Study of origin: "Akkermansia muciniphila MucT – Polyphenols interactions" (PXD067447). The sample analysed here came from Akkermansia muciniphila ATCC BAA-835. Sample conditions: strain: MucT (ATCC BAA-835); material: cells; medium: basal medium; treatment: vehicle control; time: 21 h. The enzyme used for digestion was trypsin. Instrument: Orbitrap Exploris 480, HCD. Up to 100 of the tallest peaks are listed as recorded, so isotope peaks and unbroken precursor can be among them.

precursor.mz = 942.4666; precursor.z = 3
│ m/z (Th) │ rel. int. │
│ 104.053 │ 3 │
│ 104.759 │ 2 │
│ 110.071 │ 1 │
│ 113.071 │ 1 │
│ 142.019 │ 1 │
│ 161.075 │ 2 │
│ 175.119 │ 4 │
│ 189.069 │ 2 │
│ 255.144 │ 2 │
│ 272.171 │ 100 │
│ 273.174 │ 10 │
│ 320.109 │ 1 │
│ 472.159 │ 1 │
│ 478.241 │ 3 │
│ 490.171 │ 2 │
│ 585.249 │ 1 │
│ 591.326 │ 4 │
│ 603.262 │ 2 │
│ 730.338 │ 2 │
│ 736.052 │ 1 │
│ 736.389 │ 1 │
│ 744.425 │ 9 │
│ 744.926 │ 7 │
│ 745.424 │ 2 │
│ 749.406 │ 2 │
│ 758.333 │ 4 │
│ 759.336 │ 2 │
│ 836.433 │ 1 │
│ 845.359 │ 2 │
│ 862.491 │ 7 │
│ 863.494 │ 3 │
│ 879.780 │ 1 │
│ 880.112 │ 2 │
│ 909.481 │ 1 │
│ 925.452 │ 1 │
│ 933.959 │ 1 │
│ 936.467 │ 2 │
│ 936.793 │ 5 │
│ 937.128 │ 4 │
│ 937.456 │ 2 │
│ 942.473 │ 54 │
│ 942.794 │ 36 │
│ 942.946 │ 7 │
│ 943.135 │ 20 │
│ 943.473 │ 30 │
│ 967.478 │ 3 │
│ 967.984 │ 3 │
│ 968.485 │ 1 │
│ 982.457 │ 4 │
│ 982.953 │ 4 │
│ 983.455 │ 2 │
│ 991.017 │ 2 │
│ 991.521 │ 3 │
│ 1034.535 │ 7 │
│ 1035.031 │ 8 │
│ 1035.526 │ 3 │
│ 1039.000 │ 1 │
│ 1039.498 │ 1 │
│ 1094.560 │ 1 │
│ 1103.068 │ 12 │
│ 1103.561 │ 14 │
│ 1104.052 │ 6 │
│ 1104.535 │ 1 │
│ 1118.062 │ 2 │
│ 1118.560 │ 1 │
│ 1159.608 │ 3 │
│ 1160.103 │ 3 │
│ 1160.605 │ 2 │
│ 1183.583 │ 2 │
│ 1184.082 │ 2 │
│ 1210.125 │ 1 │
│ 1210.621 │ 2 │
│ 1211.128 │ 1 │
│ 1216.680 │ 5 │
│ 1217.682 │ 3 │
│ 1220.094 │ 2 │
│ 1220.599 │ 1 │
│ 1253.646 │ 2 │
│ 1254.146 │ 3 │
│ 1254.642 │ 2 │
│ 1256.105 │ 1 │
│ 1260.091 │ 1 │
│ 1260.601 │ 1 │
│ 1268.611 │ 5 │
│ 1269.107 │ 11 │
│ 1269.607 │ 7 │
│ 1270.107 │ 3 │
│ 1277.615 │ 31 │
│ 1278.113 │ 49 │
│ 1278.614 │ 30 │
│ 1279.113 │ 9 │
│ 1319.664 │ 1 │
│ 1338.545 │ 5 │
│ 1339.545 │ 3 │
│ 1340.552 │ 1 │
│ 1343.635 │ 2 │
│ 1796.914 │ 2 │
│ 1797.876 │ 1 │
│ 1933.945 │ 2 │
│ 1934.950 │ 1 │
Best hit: GMMSTIHSYTNDQRILDLPHKDPR
Chance of being right: 99%
Mods: none; Chemical formula: C120H193N37O38S2; Calculated mass: 2824.3749 Da; Error: +1.1 ppm; Explained intensity: 67%; Cleavages seen: 14 of 23; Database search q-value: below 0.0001; Source protein: Glyceraldehyde-3-phosphate dehydrogenase (Amuc_1417, B2UKW7); Position in protein: 172-195; Neutral mass: 2824.378 Da
Peak identities: y2 at 272.171; b22^2 isotope at 1278.113; b22^2 at 1277.615; b22^2 2nd isotope at 1278.614; y18^2 isotope at 1103.561; y18^2 at 1103.068; b22-17^2 at 1269.107; y2 isotope at 273.174; b22^2 3rd isotope at 1279.113; y12^2 at 744.425; y17^2 isotope at 1035.031; b22-17^2 isotope at 1269.607; y12^2 isotope at 744.926; y17^2 at 1034.535; y7 at 862.491; b22-18^2 at 1268.611; b12 at 1338.545; p-17^3 at 936.793; p-17^3 isotope at 937.128; b17^2 isotope at 982.953; b7 at 758.333; b17^2 at 982.457; y1 at 175.119; PHKD internal at 478.241; b22-17^2 2nd isotope at 1270.107; y17^2 2nd isotope at 1035.526; y19^2 isotope at 1160.103; b12 isotope at 1339.545; y21^2 isotope at 1254.146; y7 isotope at 863.494; M immonium at 104.053; y16^2 isotope at 991.521; y19^2 at 1159.608; y20^2 isotope at 1210.621; p-17^3 2nd isotope at 937.456; y16^2 at 991.017; b17^2 2nd isotope at 983.455; y12^2 2nd isotope at 745.424; b8 at 845.359; p-18^3 at 936.467; y21^2 2nd isotope at 1254.642; y21^2 at 1253.646; a7 at 730.338; b6-18 at 603.262; b2 at 189.069; y19^2 2nd isotope at 1160.605; y22^3 isotope at 880.112; y6 at 749.406; y2-17 at 255.144; b7 isotope at 759.336; a2 at 161.075; b21^2 at 1220.094; b3 at 320.109; y20^2 2nd isotope at 1211.128; y15^2 at 909.481; b18^2 isotope at 1039.498; H immonium at 110.071; y20^2 at 1210.125; b21^2 isotope at 1220.599; b18^2 at 1039.000; y18-17^2 at 1094.560; b12 2nd isotope at 1340.552; y22^3 at 879.780